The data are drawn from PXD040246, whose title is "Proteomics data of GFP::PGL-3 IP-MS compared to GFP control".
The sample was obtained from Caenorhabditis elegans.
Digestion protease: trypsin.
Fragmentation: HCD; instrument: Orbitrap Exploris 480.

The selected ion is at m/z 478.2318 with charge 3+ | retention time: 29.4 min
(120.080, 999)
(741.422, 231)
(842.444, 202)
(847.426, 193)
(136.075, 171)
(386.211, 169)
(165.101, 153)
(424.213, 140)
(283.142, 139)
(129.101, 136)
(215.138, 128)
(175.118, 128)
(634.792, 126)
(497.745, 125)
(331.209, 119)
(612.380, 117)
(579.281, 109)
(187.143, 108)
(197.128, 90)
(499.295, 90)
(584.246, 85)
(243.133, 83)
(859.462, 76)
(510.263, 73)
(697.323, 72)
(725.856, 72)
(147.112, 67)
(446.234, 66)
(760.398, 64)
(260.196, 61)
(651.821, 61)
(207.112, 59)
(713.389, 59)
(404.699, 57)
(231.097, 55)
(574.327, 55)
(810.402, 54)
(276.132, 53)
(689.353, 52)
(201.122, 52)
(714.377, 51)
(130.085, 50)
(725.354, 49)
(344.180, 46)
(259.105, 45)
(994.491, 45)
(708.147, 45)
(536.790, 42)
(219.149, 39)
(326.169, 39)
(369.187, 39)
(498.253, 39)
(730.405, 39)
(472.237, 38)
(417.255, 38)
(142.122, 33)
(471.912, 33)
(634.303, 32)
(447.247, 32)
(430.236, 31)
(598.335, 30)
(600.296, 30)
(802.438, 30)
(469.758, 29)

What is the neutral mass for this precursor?
(m/z − 1.00728) × 3 = 1431.674 Da.

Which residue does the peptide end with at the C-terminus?
R = arginine.

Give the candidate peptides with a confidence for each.
1. FQYFSADKDGVR [near certain, 99%]

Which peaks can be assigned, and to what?
120.08 immonium F, 136.08 immonium Y, 175.12 y(1), 259.11 b(2)-NH3, 276.13 b(2), 331.21 y(3), 424.21 y(8)++, 446.23 y(4), 497.75 y(9)++, 574.33 y(5), 579.28 y(10)++, 634.30 y(11)-H2O++, 634.79 y(11)-NH3++, 689.35 y(6), 760.40 y(7), 847.43 y(8), 994.49 y(9)

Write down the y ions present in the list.
y1, y3, y4, y5, y6, y7, y8, y9 and y10.

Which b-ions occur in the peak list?
b2.

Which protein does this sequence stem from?
Protein transport protein Sec24C (sec-24.1, Q19371), residues 753 to 764.